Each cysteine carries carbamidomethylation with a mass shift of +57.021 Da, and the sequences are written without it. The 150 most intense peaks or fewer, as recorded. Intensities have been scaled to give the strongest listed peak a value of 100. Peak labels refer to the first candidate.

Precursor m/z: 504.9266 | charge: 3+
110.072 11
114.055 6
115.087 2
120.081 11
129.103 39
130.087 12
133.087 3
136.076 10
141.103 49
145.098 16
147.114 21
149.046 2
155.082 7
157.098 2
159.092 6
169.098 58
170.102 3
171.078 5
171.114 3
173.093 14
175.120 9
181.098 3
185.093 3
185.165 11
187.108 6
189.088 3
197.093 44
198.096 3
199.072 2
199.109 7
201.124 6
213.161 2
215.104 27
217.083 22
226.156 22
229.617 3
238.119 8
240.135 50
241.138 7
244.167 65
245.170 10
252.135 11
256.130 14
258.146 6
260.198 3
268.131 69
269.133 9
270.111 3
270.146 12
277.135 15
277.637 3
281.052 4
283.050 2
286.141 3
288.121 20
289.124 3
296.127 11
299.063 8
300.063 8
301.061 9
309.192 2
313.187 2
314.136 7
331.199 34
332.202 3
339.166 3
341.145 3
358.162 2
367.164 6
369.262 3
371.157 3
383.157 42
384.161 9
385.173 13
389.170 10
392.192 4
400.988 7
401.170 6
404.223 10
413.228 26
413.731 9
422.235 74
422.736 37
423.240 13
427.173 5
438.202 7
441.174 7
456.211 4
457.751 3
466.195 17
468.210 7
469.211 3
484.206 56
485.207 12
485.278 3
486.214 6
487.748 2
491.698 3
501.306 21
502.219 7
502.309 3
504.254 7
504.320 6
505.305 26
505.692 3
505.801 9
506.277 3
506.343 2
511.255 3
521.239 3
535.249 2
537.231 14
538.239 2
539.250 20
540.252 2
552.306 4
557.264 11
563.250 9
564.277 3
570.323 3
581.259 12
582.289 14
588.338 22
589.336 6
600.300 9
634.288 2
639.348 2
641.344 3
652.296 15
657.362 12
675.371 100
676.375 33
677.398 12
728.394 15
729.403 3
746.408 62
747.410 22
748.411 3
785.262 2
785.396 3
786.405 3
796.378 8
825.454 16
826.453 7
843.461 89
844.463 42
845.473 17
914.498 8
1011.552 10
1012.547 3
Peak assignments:
mz,ion
147.11,y1
244.17,y2
331.20,y3
501.31,y5
588.34,y6
675.37,y7
746.41,y8
843.46,y9
422.24,y9 2+
914.50,y10
457.75,y10 2+
1011.55,y11
114.06,b1
215.10,b2
286.14,b3
401.17,b4
502.22,b5
129.10,y1-H2O
130.09,y1-NH3
226.16,y2-H2O
313.19,y3-H2O
157.10,y3-H2O 2+
570.32,y6-H2O
657.36,y7-H2O
728.39,y8-H2O
825.45,y9-H2O
413.23,y9-H2O 2+
197.09,b2-H2O
268.13,b3-H2O
383.16,b4-H2O
484.21,b5-H2O
581.26,b6-H2O
652.30,b7-H2O
187.11,a2
258.15,a3
141.10,internal PA-CO
145.10,internal TA-CO
155.08,internal TA-H2O
169.10,internal PA
171.11,internal GL
173.09,internal TA
181.10,internal TP-H2O
185.09,internal SP
189.09,internal DT-CO
199.07,internal DT-H2O
199.11,internal TP
201.12,internal LS
217.08,internal DT
238.12,internal PAS-H2O
240.14,internal APA
252.14,internal TPA-H2O
256.13,internal PAS
270.11,internal TAD-H2O
270.15,internal TPA
288.12,internal TAD
296.13,internal DTP-H2O
314.14,internal DTP
385.17,internal ADTP
389.17,internal TADT
511.26,internal PAPASS
170.10,internal PA 13C
198.10,b2-H2O 13C
241.14,internal APA 13C
245.17,y2 13C
269.13,b3-H2O 13C
289.12,internal TAD 13C
332.20,y3 13C
384.16,b4-H2O 13C
413.73,y9-H2O 2+ 13C
422.74,y9 2+ 13C
423.24,y9 2+ 13C2
485.21,b5-H2O 13C
486.21,b5-H2O 13C2
502.31,y5 13C
589.34,y6 13C
676.38,y7 13C
729.40,y8-H2O 13C
747.41,y8 13C
748.41,y8 13C2
826.45,y9-H2O 13C
844.46,y9 13C
845.47,y9 13C2
1012.55,y11 13C
Shortlist:
* [Acetyl]-ATADTPAPASSGLSPK (0.99)
Formula: C64H105N17O25
Precursor error: +7.4 ppm
Bonds covered: 14 of 15
Taxon: Homo sapiens
Measured neutral mass: 1511.758 Da

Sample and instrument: The sample was prepared from Homo sapiens. The digestion used trypsin. Fragmentation by HCD.